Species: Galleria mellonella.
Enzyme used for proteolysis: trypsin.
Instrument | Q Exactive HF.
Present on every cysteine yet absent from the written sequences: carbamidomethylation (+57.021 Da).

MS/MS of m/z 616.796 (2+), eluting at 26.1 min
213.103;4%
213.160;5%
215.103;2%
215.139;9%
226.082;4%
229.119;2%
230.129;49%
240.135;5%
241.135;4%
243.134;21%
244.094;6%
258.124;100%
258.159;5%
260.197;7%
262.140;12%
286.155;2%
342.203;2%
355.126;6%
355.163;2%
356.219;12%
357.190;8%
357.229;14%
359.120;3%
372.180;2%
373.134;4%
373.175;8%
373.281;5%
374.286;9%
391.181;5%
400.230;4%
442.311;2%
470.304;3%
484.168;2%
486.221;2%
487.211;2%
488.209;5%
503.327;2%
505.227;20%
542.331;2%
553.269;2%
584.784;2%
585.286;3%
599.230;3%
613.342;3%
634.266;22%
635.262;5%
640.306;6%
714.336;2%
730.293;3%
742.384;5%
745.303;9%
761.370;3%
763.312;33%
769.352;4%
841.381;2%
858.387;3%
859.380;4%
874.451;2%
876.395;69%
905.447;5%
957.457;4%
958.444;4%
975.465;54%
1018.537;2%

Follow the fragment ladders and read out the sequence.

A precursor at m/z 616.796 with charge 2+ means a neutral mass of 1231.577 Da.

We read the y series from the C-terminus, starting from water plus a proton (19.018):
y2 262.140: +243.122 = a gap, perhaps D + K, or R + S
y3 391.181: +129.041 = E
y4 505.227: +114.046 = N
y5 634.266: +129.039 = E
y6 763.312: +129.046 = E
y7 876.395: +113.083 = L/I
y8 975.465: +99.070 = V
From the last y ion up to MH+: 257.12 = a gap, perhaps A + W, or E + K, or E + Q

b ions, from the N-terminus, starting at a proton (1.007):
b2 258.124: +257.117 = a gap, perhaps A + W, or E + Q
b3 357.190: +99.066 = V

That gives (257.117 Da)VLEENE(243.122 Da); these steps do not settle the rest. Leu and Ile weigh the same, so both are written L.

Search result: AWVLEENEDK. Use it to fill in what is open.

257.117 Da is AW, whose residues add up to 257.116.
243.122 Da is DK, whose residues add up to 243.122.
The whole peptide comes to 1231.572 Da, against 1231.577 measured.

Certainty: confident
Assigned peaks:
* 258.124 = b2
* 876.395 = y7
* 975.465 = y8
* 230.129 = a2
* 763.312 = y6
* 634.266 = y5
* 243.134 = internal-LE
* 505.227 = y4
* 262.140 = y2
* 215.139 = internal-LE-CO
* 745.303 = y6-H2O
* 357.190 = b3
* 373.175 = y3-H2O
* 244.094 = internal-EN
* 355.126 = internal-EEN-H2O
* 258.159 = internal-WV-CO
* 213.160 = internal-VL
* 391.181 = y3
* 958.444 = y8-NH3
* 373.134 = internal-EEN
* 957.457 = y8-H2O
* 226.082 = internal-EN-H2O
* 359.120 = internal-NED
* 858.387 = y7-H2O
* 342.203 = internal-VLE
* 486.221 = internal-LEEN
* 286.155 = internal-WV
* 487.211 = y4-H2O